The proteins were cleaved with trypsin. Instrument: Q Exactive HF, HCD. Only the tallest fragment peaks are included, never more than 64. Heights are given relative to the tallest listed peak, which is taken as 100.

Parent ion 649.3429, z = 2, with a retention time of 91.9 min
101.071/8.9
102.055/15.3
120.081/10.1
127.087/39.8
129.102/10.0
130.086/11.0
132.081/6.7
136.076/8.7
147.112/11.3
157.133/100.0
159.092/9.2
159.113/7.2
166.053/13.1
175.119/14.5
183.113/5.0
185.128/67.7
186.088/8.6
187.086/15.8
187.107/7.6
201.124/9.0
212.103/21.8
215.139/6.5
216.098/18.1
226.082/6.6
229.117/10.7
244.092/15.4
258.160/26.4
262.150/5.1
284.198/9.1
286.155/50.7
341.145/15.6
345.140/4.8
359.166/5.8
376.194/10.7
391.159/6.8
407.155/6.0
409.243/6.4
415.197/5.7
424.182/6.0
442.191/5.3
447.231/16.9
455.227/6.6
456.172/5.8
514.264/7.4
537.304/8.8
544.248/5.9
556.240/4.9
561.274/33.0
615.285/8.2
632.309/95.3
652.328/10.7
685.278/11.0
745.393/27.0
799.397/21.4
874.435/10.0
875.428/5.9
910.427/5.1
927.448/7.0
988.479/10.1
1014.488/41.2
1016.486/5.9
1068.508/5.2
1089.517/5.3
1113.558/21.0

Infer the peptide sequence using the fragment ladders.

Taking the precursor at m/z 649.3429 with its charge of 2+, we get a neutral mass of 1296.671 Da.

y series, C-terminal residue first, counted from water plus a proton (19.018):
y1 147.112: +128.094 = K
y3 409.243: +262.131 = a gap that may be V + Y (this step gives no order)
y4 537.304: +128.061 = Q
y5 652.328: +115.024 = D
y6 799.397: +147.069 = F
y7 927.448: +128.051 = Q
y8 1014.488: +87.040 = S
y9 1113.558: +99.070 = V
Whole peptide (MH+) minus the last y ion: 184.12 = a gap that may be A + L/I (this step gives no order)

Stepping through the b ions from the N-terminus, beginning from a proton (1.007):
b2 185.128: +184.121 = a gap that may be A + L/I (this step gives no order)
b3 284.198: +99.070 = V

Sequence with mass gaps: [184.121 Da]VSQFDQ[262.131 Da]K.

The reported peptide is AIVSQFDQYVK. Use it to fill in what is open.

AI weighs 184.121, for the gap of 184.121.
YV weighs 262.132, for the gap of 262.131.
The whole peptide comes to 1296.671 Da, against 1296.671 measured.

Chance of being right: 0.99
Explained peaks:
* 147.112 = y1
* 409.243 = y3
* 537.304 = y4
* 652.328 = y5
* 799.397 = y6
* 927.448 = y7
* 1014.488 = y8
* 1113.558 = y9
* 185.128 = b2
* 284.198 = b3
* 129.102 = y1-H2O
* 130.086 = y1-NH3
* 910.427 = y7-NH3
* 455.227 = y7-H2O++
* 157.133 = a2
* 391.159 = int QFD
* 407.155 = int DQY
* 101.071 = imm. Q
* 120.081 = imm. F
* 136.076 = imm. Y
Probable co-eluting peptide: VWLDPNETNEIANANSR [z=3] - y1 175.119, y2 262.150, b2 286.155, y3 376.194, y4 447.231, b4 514.264, y5 561.274, y6 632.309, y7 745.393, y8 874.435, y9 988.479